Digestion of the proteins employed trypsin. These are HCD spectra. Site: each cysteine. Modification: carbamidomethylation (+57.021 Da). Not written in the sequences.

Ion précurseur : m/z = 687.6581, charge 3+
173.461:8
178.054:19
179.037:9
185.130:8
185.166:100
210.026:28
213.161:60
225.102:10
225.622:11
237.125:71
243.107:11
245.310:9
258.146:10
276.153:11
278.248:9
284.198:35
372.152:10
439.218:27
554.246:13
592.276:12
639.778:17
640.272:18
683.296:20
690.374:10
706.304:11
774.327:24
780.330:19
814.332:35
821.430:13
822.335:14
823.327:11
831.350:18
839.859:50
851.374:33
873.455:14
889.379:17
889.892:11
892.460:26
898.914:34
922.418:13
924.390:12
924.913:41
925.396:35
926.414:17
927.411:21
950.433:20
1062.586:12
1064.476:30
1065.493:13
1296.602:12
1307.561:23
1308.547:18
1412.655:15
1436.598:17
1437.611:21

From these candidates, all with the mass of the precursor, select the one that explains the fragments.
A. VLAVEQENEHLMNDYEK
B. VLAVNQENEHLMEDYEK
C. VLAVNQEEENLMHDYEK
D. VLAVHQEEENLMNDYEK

Candidate B, VLAVNQENEHLMEDYEK. b and y ions matched: 8 for A, 14 for B, 11 for C and 8 for D.

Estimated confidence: very high
Peak identities:
- 185.166: a2
- 213.161: b2
- 839.859: y13++
- 924.913: y15++
- 814.332: y6
- 284.198: b3
- 1064.476: y8
- 439.218: y3
- 774.327: y12-NH3++
- 1307.561: y10
- 927.411: y7
- 1437.611: y11 M+1
- 683.296: y5
- 831.350: y13-NH3++
- 889.379: y14++
- 1436.598: y11
- 554.246: y4
- 276.153: y2
- 243.107: int. NQ
- 372.152: int. NQE
- 258.146: y2-H2O
- 185.130: int. LA